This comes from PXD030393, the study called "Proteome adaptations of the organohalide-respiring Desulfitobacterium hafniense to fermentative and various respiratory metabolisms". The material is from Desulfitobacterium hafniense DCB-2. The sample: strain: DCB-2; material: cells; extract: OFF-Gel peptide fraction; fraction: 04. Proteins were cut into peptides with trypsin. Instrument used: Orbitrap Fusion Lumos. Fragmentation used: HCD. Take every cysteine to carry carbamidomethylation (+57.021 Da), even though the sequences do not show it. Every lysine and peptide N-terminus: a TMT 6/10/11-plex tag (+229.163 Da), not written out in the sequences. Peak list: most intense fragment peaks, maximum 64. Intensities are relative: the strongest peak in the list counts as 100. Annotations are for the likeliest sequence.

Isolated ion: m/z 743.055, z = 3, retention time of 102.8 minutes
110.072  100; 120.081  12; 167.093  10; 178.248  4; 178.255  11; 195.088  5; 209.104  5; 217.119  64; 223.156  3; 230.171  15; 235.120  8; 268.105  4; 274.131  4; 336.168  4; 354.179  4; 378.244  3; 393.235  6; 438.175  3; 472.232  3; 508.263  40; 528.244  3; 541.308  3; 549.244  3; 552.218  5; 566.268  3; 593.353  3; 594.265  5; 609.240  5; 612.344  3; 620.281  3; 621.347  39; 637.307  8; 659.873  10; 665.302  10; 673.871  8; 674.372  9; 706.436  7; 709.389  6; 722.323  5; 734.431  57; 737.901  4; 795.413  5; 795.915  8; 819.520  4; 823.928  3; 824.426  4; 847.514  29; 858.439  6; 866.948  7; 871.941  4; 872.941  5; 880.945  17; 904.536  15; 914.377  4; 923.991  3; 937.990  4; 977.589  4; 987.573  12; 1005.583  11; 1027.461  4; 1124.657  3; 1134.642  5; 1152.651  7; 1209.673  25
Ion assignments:
immonium H: 110.072
immonium F: 120.081
int GH-CO: 167.093
int GH: 195.088
int HA: 209.104
y2: 217.119
tag ion: 230.171
int HP: 235.120
y3-H2O: 336.168
y3: 354.179
b1: 393.235
b2: 508.263
a3: 593.353
b3: 621.347
b10 2+: 673.871
b10 2+ iso1: 674.372
a4: 706.436
b11 2+: 709.389
b4: 734.431
b12 2+: 737.901
b13 2+: 795.413
b13 2+ iso1: 795.915
a5: 819.520
b14 2+: 823.928
b14 2+ iso1: 824.426
b5: 847.514
b15-H2O 2+: 871.941
b15 2+: 880.945
b6: 904.536
a7: 977.589
b7-H2O: 987.573
b7: 1005.583
a8: 1124.657
b8-H2O: 1134.642
b8: 1152.651
b9: 1209.673
Suggested sequence: YDLLIGTFGHAGDGNLHPT
Probability: 99%
Chemical formula: C98[13C]4H152N25[15N]O30
Explained intensity: 81%
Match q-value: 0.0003
Source protein: FAD linked oxidase domain protein (Dhaf_4518, B8FWM1)
Protein positions: 364-382